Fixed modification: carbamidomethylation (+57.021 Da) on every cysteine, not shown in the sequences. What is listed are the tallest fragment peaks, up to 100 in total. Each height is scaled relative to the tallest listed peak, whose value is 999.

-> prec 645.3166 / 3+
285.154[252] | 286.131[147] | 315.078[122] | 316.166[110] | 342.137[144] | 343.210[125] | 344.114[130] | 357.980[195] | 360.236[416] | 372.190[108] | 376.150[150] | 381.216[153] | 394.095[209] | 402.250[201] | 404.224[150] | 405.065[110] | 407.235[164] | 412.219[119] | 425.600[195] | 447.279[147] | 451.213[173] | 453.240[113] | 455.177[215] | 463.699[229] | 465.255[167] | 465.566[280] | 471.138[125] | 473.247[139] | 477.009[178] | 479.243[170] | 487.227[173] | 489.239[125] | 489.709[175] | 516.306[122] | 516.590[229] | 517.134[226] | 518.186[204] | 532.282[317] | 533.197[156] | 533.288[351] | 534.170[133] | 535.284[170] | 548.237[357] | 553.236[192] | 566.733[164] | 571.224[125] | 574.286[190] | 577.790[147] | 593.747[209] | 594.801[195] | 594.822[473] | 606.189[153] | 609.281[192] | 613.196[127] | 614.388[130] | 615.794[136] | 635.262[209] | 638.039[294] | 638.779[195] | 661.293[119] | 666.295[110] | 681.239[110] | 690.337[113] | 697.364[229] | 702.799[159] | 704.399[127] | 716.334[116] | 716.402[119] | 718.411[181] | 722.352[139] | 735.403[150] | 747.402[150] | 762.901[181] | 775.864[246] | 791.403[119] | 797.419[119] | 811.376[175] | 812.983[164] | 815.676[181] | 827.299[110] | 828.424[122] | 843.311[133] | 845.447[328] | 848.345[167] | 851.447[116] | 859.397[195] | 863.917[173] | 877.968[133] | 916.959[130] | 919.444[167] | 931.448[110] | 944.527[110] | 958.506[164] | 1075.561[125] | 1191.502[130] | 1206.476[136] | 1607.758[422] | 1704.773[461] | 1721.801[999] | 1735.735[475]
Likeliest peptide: VINGCSDLMVEALGDKGR
Conf.: near certain, 99%
Next best: none
Elemental formula: C79H136N24O28S2
Calculated mass: 1932.9397 Da
Error: -6.1 ppm
Backbone bonds with an ion: 10 of 17
Source protein: Endoribonuclease L-PSP (CCNA_02241, A0A0H3CA66)
Position in protein: 112-129
Observed mass: 1932.928 Da
Annotated peaks:
285.15  int. ING
343.21  y3-NH3
360.24  y3
532.28  y5
594.82  y11++
716.40  y7
775.86  y14++
828.42  y8-NH3
845.45  y8
859.40  b8
944.53  y9
1075.56  y10
1607.76  y15
1704.77  y16-NH3
1721.80  y16

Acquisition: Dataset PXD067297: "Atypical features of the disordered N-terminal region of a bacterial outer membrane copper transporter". This one is from Caulobacter vibrioides NA1000. The peptides come from proteins digested with trypsin. Run on timsTOF Pro.